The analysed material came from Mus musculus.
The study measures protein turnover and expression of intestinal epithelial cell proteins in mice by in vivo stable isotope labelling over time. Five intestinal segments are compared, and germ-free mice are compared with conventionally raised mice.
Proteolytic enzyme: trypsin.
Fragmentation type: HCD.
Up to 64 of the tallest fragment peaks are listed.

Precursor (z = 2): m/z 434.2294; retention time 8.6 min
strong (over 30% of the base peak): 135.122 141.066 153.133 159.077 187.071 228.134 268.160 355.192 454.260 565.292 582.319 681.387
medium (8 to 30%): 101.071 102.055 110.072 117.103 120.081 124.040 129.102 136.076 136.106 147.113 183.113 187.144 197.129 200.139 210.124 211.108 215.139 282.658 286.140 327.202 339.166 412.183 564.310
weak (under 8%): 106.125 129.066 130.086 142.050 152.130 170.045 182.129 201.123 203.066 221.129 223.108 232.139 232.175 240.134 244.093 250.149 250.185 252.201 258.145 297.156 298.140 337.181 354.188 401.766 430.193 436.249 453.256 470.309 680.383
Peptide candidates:
1. GEVQVSDK(+6.02), probability 0.99
Precursor mass error: +0.2 ppm
Intensity explained: 68%
Source protein: Ribosome maturation protein SBDS (Sbds, P70122)
Species: Mus musculus
Order not shown by the fragments: G1-E2
Matched peaks:
  153.133 y1 +K(+6.02)
  268.160 y2 +D
  355.192 y3 +S
  454.260 y4 +V
  582.319 y5 +Q
  681.387 y6 +V
  187.071 b2 +GE
  286.140 b3 +V
  135.122 y1-H2O
  136.106 y1-NH3
  250.149 y2-H2O
  337.181 y3-H2O
  436.249 y4-H2O
  564.310 y5-H2O
  565.292 y5-NH3
  282.658 y5-H2O++
  159.077 a2
  258.145 a3
  200.139 int. VQ-CO
  203.066 int. SD
  228.134 int. VQ
  327.202 int. VQV
  430.193 int. QVSD
  101.071 immonium Q
  102.055 immonium E